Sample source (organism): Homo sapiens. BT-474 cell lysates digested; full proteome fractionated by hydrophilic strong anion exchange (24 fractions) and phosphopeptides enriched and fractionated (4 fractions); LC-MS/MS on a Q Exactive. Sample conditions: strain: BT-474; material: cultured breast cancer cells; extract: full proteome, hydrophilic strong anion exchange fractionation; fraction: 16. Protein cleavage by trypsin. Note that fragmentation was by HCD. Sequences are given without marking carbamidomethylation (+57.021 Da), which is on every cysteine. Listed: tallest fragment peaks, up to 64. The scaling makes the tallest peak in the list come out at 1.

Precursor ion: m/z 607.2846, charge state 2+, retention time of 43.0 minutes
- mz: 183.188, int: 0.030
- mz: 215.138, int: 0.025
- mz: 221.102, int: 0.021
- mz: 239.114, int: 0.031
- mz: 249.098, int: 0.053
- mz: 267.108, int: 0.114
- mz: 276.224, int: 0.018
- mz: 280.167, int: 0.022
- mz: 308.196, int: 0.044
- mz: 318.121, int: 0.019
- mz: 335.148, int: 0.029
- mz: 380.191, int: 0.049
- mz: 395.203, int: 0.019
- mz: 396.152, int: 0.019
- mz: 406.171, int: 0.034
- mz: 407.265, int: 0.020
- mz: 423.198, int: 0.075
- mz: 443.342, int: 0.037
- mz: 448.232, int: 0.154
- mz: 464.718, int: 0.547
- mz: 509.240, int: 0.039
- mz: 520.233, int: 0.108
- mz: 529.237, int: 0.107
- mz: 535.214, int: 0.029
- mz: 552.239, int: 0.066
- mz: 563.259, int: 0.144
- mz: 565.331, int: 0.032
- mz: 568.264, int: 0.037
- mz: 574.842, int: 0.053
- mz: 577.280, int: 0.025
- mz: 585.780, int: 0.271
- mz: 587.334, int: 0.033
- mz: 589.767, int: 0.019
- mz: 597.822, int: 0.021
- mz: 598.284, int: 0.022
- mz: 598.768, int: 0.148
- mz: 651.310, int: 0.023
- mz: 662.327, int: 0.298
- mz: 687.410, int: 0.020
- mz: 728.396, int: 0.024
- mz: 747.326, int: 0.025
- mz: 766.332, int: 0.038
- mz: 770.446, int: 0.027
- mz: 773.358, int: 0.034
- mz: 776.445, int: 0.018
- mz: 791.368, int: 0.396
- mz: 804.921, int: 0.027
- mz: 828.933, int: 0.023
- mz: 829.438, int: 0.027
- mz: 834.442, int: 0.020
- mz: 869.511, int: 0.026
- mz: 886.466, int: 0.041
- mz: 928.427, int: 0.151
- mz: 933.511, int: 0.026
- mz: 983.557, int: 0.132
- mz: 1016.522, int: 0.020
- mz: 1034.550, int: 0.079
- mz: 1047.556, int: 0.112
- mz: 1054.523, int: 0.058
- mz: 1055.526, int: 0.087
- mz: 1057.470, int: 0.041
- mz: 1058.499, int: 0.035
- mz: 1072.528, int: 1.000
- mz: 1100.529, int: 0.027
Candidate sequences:
* [+43.0058]-LEHEVDLCR	99%
Modifications: carbamylation on the N-terminus; Theoretical neutral mass: 1212.5557 Da; Bonds covered: 8 of 8; Protein: E3 ubiquitin-protein ligase HUWE1 (HUWE1, Q7Z6Z7); Species: Homo sapiens; Observed mass: 1212.555 Da
Annotation: 464.718 y7^2+ | 791.368 y6 | 662.327 y5 | 448.232 y3 | 928.427 y7 | 598.768 precursor-NH3^2+ | 563.259 y4 | 267.108 internal EH | 520.233 b8^2+ | 529.237 y8^2+ | 423.198 b3 | 552.239 b4 | 249.098 internal EH-H2O | 1057.470 y8 | 766.332 b6 | 773.358 y6-H2O | 239.114 internal EH-CO | 335.148 y2 | 651.310 b5 | 598.284 precursor-H2O^2+ | 396.152 internal EHE | 395.203 a3 | 318.121 y2-NH3